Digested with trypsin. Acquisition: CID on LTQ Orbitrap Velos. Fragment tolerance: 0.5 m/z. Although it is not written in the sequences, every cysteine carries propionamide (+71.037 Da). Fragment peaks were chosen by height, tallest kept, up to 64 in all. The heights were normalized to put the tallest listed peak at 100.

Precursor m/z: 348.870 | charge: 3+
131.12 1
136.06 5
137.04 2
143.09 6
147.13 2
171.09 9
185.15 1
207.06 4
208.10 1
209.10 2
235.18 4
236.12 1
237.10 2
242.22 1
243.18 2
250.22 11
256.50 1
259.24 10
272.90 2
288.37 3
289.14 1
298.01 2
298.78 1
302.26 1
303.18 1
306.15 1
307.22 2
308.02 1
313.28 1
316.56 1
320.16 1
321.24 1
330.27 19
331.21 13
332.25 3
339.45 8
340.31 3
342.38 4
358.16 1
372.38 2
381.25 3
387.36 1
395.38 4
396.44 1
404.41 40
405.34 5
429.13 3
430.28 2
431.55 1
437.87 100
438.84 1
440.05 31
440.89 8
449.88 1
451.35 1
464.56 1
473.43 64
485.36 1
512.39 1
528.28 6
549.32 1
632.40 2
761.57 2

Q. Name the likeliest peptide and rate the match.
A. VALEDEKIK
Certainty: 99%

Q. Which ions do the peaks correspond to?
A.
147.13 → y1
259.24 → y4++
632.40 → y5
381.25 → y6++
437.87 → y7++
473.43 → y8++
171.09 → b2
207.06 → b4++
528.28 → b5
250.22 → y4-H2O++
143.09 → a2

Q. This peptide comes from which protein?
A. Leucine--tRNA ligase (leuS, Q182K8), residues 774 to 782.

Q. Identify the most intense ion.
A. Identity of m/z 437.87: y7++ - the last 7 residues (LEDEKIK), charge 2+.

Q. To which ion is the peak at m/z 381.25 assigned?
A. mz=381.25; ion=y6++; description=the last 6 residues (EDEKIK), charge 2+

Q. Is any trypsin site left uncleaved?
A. Uncut after K7; total 1.